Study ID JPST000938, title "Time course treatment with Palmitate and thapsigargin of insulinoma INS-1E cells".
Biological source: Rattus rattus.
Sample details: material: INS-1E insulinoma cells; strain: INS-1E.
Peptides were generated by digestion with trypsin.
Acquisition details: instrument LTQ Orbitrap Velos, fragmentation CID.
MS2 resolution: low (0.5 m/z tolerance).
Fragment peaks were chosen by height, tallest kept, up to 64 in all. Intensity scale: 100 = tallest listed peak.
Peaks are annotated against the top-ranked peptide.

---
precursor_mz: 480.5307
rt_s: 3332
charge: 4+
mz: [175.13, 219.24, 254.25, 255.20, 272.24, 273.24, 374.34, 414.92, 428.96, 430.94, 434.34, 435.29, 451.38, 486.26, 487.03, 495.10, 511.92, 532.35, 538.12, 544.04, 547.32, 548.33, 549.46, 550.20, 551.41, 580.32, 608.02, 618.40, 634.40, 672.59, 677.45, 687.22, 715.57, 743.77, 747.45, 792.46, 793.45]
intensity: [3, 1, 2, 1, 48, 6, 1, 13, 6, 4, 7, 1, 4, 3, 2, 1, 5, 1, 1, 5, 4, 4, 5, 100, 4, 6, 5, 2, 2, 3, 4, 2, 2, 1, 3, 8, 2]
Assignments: 175.13 is y1, 272.24 is y2, 434.34 is b1, 547.32 is b2, 428.96 is b5^2, 486.26 is b6^2, 414.92 is y8-H2O^3 or y8-NH3^3, 435.29 is b1+i
Ranked matches:
  [iTRAQ8plex]-ELLT[Dehydrated]LDEK[iTRAQ8plex]DPR (prob. 0.80)
  none of these (prob. 0.20)
Observed mass: 1918.094 Da